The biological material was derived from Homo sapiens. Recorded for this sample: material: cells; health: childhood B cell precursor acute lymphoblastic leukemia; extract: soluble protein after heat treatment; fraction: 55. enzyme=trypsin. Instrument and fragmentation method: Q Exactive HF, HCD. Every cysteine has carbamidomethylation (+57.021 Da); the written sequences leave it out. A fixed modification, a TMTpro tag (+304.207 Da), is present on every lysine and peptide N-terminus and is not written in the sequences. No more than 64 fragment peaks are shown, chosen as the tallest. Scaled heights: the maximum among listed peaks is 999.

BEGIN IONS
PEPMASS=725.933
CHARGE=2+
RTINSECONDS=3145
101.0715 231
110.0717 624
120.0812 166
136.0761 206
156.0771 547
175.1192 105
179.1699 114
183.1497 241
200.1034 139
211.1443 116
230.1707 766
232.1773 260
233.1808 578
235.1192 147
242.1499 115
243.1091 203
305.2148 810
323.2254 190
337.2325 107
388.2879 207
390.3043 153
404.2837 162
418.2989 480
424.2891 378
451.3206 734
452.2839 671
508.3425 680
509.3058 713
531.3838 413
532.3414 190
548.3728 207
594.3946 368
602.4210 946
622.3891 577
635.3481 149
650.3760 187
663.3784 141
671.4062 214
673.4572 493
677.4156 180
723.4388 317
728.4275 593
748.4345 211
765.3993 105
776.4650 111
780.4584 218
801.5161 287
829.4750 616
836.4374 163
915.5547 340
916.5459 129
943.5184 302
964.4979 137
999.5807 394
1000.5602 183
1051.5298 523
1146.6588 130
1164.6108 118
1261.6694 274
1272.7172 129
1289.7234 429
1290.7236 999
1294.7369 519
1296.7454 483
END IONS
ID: FGITGYGK (secure, 99%)
Formula: C56[13C]14H109N11[15N]4O17
Calculated mass: 1449.8477 Da
Intensity explained: 37%
Bonds covered: 7 of 7
Protein: 40S small subunit processome assembly factor 1 (FSAF1, Q8NDD1)
Location: 178-185
Interpreted peaks: {"Imm-F": 120.0812, "Imm-Y": 136.0761, "tag ion": 305.2148, "a1": 424.2891, "y1": 451.3206, "b1": 452.2839, "y2": 508.3425, "b2": 509.3058, "a3": 594.3946, "b3": 622.3891, "y3": 671.4062, "b4": 723.4388, "y4": 728.4275, "b5": 780.4584, "y5": 829.4750, "b6": 943.5184, "y7": 999.5807}